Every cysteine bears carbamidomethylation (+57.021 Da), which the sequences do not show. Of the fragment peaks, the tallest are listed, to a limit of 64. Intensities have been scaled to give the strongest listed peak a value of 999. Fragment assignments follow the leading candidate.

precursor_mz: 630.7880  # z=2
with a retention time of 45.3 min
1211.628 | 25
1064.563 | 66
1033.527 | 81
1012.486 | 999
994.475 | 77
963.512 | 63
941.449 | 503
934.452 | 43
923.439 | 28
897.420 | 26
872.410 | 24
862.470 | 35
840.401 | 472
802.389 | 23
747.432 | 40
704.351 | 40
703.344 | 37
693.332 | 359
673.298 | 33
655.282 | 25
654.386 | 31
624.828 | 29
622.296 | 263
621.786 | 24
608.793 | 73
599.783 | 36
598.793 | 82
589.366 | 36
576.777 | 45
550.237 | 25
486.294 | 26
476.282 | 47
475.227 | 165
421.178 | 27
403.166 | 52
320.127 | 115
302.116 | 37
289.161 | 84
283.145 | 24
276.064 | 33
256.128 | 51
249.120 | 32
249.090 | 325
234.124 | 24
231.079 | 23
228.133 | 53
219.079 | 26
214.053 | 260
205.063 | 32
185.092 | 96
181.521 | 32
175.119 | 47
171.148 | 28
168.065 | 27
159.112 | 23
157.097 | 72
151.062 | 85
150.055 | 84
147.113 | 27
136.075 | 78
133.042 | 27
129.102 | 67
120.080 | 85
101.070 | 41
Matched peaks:
1012.486 y9
941.449 y8
840.401 y7
693.332 y6
249.090 b2
622.296 y5
475.227 y4
320.127 b3
185.092 b2-CH4SO
120.080 immonium F
289.161 y2
598.793 precursor-CH4SO^2
994.475 y9-H2O
403.166 b4-H2O
256.128 b3-CH4SO
175.119 y1
302.116 b3-H2O
923.439 y8-H2O
421.178 b4
219.079 internal-M[+15.9949]A
550.237 b5-H2O
621.786 precursor-H2O^2
231.079 b2-H2O
Leading candidate: TM[+15.9949]ATFAFGENR (confident)
Calculated monoisotopic mass: 1259.5605 Da; Bond coverage: 8 of 10; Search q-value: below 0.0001; Source protein: Microneme protein 21 (TGRH88_042550, A0A7J6K0L7); Precursor neutral mass: 1259.561 Da

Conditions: The sample originates from Toxoplasma gondii ME49. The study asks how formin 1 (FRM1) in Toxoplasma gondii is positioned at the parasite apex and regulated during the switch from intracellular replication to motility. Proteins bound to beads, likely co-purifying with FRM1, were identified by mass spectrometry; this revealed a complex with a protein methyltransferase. Sample conditions: strain: ME49; extract: in-gel tryptic digest. The proteins underwent trypsin digestion. Mass spectrometer used: Orbitrap Eclipse.